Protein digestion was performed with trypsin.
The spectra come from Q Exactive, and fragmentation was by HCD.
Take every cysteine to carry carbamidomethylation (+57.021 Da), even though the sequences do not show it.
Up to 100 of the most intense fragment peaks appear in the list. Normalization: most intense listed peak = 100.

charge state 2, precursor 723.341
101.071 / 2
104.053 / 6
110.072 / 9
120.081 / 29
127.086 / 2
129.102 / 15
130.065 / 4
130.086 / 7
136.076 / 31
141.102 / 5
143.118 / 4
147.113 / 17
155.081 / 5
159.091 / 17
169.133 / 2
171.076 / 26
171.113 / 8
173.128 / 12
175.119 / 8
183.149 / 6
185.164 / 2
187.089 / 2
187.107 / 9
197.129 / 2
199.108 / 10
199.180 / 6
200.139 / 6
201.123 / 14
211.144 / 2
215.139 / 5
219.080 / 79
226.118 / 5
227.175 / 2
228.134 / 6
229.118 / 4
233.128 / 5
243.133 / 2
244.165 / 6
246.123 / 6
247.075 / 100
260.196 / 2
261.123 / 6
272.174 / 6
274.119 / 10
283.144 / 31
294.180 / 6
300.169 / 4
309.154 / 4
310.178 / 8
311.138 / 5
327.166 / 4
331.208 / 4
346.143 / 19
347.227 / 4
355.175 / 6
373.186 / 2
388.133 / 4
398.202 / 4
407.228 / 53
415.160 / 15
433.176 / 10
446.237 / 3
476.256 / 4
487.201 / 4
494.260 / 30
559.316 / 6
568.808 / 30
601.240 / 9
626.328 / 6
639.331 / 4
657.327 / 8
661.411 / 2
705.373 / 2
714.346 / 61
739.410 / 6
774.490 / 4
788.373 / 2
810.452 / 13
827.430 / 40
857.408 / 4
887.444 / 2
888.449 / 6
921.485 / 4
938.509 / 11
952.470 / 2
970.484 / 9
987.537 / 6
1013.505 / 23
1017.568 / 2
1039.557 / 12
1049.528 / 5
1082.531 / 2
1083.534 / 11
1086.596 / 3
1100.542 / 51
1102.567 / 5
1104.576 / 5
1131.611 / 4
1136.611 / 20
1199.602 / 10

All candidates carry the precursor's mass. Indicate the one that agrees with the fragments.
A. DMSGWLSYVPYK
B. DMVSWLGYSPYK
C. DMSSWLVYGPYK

Choose B, DMVSWLGYSPYK. Looking at matched b and y ions, we get 5 for A, 13 for B and 5 for C.

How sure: 0.99
Fragment assignments: y1 (147.113), y2 (310.178), y3 (407.228), y4 (494.260), y5 (657.327), y6 (714.346), y7 (827.430), y8 (1013.505), y9 (1100.542), y10 (1199.602), b2 (247.075), b3 (346.143), b4 (433.176), y1-H2O (129.102), y1-NH3 (130.086), y9-H2O (1082.531), b4-H2O (415.160), b5-H2O (601.240), a2 (219.080), int. LG-CO (143.118), int. LG (171.113), int. VS (187.107), int. PY-CO (233.128), int. SW-CO (246.123), int. PY (261.123), int. WL-CO (272.174), int. SW (274.119), int. WL (300.169), int. VSW-H2O (355.175), int. VSW (373.186), M immonium (104.053), Y immonium (136.076), W immonium (159.091)